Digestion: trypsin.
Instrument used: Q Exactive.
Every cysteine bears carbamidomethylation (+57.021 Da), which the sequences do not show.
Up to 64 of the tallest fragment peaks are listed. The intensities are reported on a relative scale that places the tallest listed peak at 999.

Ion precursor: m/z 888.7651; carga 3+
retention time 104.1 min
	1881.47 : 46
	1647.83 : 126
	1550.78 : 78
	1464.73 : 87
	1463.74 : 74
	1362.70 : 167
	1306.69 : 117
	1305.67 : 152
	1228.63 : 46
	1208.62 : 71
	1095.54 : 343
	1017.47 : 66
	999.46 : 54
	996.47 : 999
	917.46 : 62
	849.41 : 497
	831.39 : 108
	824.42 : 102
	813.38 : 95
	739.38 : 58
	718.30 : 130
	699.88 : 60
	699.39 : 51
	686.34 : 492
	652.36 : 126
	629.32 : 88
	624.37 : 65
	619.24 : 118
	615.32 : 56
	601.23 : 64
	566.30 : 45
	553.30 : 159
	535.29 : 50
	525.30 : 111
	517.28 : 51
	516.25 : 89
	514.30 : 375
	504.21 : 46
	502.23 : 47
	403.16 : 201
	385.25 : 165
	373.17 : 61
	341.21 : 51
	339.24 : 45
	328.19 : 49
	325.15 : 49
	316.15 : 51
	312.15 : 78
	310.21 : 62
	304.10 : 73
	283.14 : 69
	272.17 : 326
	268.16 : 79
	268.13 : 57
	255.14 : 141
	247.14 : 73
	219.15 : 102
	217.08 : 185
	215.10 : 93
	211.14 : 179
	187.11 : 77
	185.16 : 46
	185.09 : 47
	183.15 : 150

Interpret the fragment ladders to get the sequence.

A neutral mass of 2663.273 Da follows from the precursor at m/z 888.7651 with charge 3+.

The y ions, taken from the C-terminus, build up from water plus a proton (19.018):
y2 272.17: +253.15 = tentatively P + R, order unknown
y3 385.25: +113.08 = L/I
y4 514.30: +129.05 = E
y5 629.32: +115.02 = D
y6 686.34: +57.02 = G
y7 849.41: +163.07 = Y
y8 996.47: +147.06 = F
y9 1095.54: +99.07 = V
y10 1208.62: +113.08 = L/I
y11 1305.67: +97.05 = P
y12 1362.70: +57.03 = G
y13 1463.74: +101.04 = T
y14 1550.78: +87.04 = S
y15 1647.83: +97.05 = P
Difference between MH+ and the last y ion: 1016.45 = residues left unassigned

b ions, from the N-terminus, starting at a proton (1.007):
b2 217.08: +216.07 = tentatively D + T, or E + S, order unknown
b3 316.15: +99.07 = V
b4 373.17: +57.02 = G
b5 504.21: +131.04 = M
b6 619.24: +115.03 = D
b7 718.30: +99.06 = V
b8 831.39: +113.09 = L/I
b9 1017.47: +186.08 = W

So far the sequence reads [gap 216.07]VGMDVLWPSTGPLVFYGDEL[gap 253.15], with masses in place of the unread parts. Any L could be I.

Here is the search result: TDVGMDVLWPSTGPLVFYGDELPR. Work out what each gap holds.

The gap of 216.07 is TD, calculated 216.075.
The gap of 253.15 is PR, calculated 253.154.
Total: 2663.294 Da calculated, 2663.273 Da from the precursor.

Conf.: near certain, 99%
Marked peaks: y8 996.47; y7 849.41; y6 686.34; y4 514.30; y9 1095.54; y2 272.17; int DVGM 403.16; b2 217.08; int PL 211.14; y12 1362.70; y3 385.25; int PSTGPL 553.30; y11 1305.67; int PL-28 183.15; y2-17 255.14; b7 718.30; y15 1647.83; b6 619.24; b8 831.39; y15(2+) 824.42; int VF-28 219.15; int DV 215.10; y5 629.32; y13 13C 1464.73; int GPL 268.16; y14 1550.78; int DV-28 187.11; y13 1463.74; int GMD 304.10; int VF 247.14; y10 1208.62; b9 1017.47; b6-18 601.23; int PLV 310.21; y16(2+) 917.46; b4 373.17; b9-18 999.46; b3 316.15; int DVL 328.19; int PS 185.09; b5 504.21